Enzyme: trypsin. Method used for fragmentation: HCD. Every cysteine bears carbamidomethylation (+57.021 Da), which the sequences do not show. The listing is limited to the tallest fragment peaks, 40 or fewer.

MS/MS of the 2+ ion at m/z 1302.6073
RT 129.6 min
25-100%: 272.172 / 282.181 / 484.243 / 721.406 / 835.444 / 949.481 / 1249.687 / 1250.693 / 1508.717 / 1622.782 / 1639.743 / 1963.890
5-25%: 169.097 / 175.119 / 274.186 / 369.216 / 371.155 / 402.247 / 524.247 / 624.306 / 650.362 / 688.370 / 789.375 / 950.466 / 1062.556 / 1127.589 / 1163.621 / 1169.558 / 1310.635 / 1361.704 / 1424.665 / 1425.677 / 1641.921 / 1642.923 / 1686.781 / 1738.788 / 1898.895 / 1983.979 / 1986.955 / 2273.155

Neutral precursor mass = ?
2603.200 Da. Working: subtract the proton mass 1.00728 from the m/z, then multiply by 2.

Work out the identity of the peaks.
y1 +R (175.12), y2 +V (274.19), y3 +Q (402.25), y5 +TF (650.36), y6 +A (721.41), y7 +N (835.44), y8 +N (949.48), y9 +I (1062.56), y10 +T (1163.62), y11 +M[+15.9949] (1310.64), y14 +FDN (1686.78), b4 (371.16), b5 +L (484.24), b8 +SAF (789.38), y14-CH4SO (1622.78), y16-CH4SO (1898.90), b7-H2O (624.31), int PAL (282.18), int PALS (369.22)

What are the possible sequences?
1. SDPALSAFEFDNM[+15.9949]TINNATFQVR - 98%

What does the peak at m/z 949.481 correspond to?
m/z 949.481 is assigned as y8, that is, the last 8 residues (NNATFQVR), charge 1+.

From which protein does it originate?
Uncharacterized protein (Bd2212, Q6ML11, Bdellovibrio bacteriovorus), residues 811 to 833.

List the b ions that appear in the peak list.
b4, b5 and b8.

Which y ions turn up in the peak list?
y1, y2, y3, y5, y6, y7, y8, y9, y10, y11 and y14.